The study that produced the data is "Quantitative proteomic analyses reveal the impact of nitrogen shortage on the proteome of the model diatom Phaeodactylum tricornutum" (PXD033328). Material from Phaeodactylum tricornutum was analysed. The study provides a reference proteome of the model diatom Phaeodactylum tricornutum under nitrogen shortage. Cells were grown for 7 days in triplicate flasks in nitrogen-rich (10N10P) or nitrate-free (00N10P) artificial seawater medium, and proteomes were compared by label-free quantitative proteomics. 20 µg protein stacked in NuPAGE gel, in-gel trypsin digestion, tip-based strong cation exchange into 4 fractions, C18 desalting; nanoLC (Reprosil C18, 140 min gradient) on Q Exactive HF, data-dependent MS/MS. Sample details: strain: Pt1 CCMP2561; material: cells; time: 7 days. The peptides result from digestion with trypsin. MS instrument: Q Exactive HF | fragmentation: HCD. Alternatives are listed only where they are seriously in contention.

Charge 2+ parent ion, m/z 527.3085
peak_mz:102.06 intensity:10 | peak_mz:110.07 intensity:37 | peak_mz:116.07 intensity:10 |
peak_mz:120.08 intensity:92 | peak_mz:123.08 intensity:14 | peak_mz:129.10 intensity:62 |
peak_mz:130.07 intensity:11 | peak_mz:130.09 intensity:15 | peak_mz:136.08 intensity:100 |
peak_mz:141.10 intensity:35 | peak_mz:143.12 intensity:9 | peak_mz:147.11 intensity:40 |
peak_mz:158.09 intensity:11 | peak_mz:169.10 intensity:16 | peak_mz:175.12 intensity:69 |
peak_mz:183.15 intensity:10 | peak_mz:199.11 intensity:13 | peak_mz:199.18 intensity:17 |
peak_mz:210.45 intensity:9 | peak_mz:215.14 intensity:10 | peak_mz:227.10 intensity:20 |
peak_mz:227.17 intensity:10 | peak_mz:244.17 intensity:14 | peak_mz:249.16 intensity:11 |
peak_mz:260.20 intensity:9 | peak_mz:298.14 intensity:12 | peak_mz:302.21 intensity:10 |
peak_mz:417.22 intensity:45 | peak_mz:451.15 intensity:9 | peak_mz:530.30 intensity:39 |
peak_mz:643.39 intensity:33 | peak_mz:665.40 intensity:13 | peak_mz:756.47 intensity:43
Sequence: APELLLGANR
Probability correct: 99%
PTMs: none; Calculated monoisotopic mass: 1052.5978 Da; Intensity explained: 37%; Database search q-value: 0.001; Taxon: Phaeodactylum tricornutum
Peaks accounted for: {"102.06": "Imm-E", "141.10": "a2", "158.09": "y1-17", "169.10": "b2", "175.12": "y1", "298.14": "b3", "417.22": "y4", "530.30": "y5", "643.39": "y6", "756.47": "y7"}